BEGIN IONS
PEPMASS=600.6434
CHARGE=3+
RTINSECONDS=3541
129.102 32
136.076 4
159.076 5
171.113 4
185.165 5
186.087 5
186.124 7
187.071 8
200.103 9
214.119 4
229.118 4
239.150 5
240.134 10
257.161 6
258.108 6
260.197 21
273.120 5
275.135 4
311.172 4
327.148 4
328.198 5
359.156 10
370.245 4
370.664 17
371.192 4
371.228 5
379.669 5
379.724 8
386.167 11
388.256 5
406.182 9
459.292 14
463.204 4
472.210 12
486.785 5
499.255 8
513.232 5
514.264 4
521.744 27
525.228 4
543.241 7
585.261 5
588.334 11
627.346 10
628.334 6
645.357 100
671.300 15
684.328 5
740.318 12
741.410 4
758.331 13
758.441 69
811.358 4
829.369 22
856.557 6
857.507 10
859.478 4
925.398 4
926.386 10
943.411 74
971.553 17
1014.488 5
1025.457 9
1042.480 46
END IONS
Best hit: KDDPSQSANVLGEAQKL (high)
Precursor mass error: +1.3 ppm
Cleavages seen: 12 of 16
Protein match: Immunoglobulin G-binding protein A (spa, P38507)
Species: Staphylococcus aureus
Precursor neutral mass: 1798.908 Da
Residues whose order the peaks leave open: K1-D3, P4-S5, K16-L17
Assignments:
y6: 645.357
b9: 943.411
y7: 758.441
b10: 1042.480
b10^2+: 521.744
b8: 829.369
y2: 260.197
b7-H2O^2+: 370.664
y9: 971.553
b6: 671.300
y4: 459.292
b7: 758.331
b7-H2O: 740.318
b9^2+: 472.210
int. GEAQ: 386.167
y5: 588.334
y8: 857.507
b9-NH3: 926.386
b3: 359.156
y6-H2O: 627.346
b8-H2O^2+: 406.182
int. AQ: 200.103
b10-NH3: 1025.457
y7^2+: 379.724
int. GE: 187.071
int. NV-CO: 186.124
b5: 543.241
int. GEA: 258.108
int. QK: 257.161
y6-NH3: 628.334
a10: 1014.488
int. AN: 186.087
b7^2+: 379.669
y3-NH3: 371.228
int. PSQSAN: 585.261
y3: 388.256
int. SAN: 273.120
int. SA: 159.076
int. AQK: 328.198
b10-NH3^2+: 513.232
int. LGEA: 371.192
b9-H2O: 925.398
int. NV: 214.119
b9-H2O^2+: 463.204
y7-NH3: 741.410
b8-H2O: 811.358
b6-H2O^2+: 327.148
b5-H2O: 525.228
y3-H2O: 370.245
int. LG: 171.113

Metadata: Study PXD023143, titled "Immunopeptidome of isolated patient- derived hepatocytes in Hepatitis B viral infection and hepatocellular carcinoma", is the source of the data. This one is from Homo sapiens. Sample conditions: extract: HLA-I bound peptides (immunoprecipitation). The analysis was done without digesting the sample with a protease. Instrument: Orbitrap Fusion Lumos, HCD.